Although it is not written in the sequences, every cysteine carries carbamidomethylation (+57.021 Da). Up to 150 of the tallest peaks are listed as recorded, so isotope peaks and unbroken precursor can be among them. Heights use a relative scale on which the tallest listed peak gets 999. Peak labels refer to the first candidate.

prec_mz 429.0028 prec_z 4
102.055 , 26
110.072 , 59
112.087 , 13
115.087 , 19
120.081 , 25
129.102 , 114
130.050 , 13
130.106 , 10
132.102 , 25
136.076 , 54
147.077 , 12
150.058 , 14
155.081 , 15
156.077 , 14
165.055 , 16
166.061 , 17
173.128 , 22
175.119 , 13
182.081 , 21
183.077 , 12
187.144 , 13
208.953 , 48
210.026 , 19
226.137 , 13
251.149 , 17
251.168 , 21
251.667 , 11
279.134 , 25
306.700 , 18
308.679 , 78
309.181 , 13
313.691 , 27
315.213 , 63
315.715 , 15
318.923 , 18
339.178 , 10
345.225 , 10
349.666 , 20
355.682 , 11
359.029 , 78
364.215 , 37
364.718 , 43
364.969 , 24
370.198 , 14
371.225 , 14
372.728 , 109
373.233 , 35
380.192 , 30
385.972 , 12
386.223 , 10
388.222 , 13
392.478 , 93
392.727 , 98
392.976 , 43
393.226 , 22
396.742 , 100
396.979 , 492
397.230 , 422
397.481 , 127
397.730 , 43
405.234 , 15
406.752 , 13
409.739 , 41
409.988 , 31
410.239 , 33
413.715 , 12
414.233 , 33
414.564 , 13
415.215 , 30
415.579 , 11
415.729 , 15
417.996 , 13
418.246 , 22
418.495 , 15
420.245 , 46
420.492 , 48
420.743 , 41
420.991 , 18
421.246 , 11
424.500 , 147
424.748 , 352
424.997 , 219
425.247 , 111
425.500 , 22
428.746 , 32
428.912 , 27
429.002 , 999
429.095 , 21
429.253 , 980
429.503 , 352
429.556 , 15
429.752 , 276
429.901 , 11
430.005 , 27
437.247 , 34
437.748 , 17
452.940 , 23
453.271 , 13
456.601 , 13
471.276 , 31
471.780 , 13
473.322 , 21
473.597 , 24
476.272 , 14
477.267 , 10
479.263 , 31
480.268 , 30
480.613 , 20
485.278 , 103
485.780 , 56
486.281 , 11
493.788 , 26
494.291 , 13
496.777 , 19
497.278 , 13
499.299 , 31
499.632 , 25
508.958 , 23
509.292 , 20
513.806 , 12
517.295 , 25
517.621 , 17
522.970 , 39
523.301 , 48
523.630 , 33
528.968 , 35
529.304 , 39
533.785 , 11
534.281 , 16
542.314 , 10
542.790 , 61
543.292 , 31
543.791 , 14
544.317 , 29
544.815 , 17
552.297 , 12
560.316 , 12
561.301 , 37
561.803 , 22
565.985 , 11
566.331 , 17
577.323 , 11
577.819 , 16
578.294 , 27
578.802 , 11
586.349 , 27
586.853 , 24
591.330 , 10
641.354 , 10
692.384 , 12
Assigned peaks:
  429.002 p⁴⁺
  429.253 p⁴⁺+i
  424.748 p-NH3⁴⁺
  429.503 p⁴⁺+2i
  429.752 p⁴⁺+3i
  424.997 p-NH3⁴⁺+i
  424.500 p-H2O⁴⁺
  129.102 y(1)-H2O
  425.247 p-NH3⁴⁺+2i
  372.728 y(6)²⁺
  485.278 b(8)²⁺
  396.742 y(13)⁴⁺
  315.213 y(5)²⁺
  542.790 b(9)²⁺
  485.780 b(8)²⁺+i
  523.301 b(13)³⁺+i
  522.970 b(13)³⁺
  364.215 b(6)²⁺
  373.233 y(6)²⁺+i
  437.247 y(7)²⁺
  414.233 b(10)³⁺
  543.292 b(9)²⁺+i
  544.317 y(9)²⁺
  313.691 b(5)²⁺
  493.788 y(8)²⁺
  102.055 a(1)
  452.940 y(11)³⁺
  425.500 p-NH3⁴⁺+3i
  473.322 y(4)
  306.700 y(5)-NH3²⁺
  544.815 y(9)²⁺+i
  437.748 y(7)²⁺+i
  534.281 b(9)-NH3²⁺
  315.715 y(5)²⁺+i
  543.791 b(9)²⁺+2i
  476.272 b(8)-H2O²⁺
  414.564 b(10)³⁺+i
  453.271 y(11)³⁺+i
  112.087 immonium R-NH3
  494.291 y(8)²⁺+i
  183.077 b(2)-H2O
  533.785 b(9)-H2O²⁺
  486.281 b(8)²⁺+2i
  339.178 b(3)-H2O
  130.106 y(1)-H2O+i
Interpretation: EARLRTLEDRGIRK 99%
Modifications: none | Molecular formula: C71H129N27O22 | Error: +0.9 ppm | Matched intensity: 57% | Taxon: Homo sapiens | Neutral mass: 1711.982 Da

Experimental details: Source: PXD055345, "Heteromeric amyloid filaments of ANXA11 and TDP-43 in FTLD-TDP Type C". The sample analysed here came from Homo sapiens. Recorded for this sample: material: prefrontal cortex, sarkosyl-insoluble filament extract; clinical group: FTLD-TDP type C; extract: sarkosyl-insoluble, chymotrypsin digest; fraction: 3. Cleavage enzyme: chymotrypsin. Fragmentation was carried out by HCD, with Q Exactive Plus as the instrument.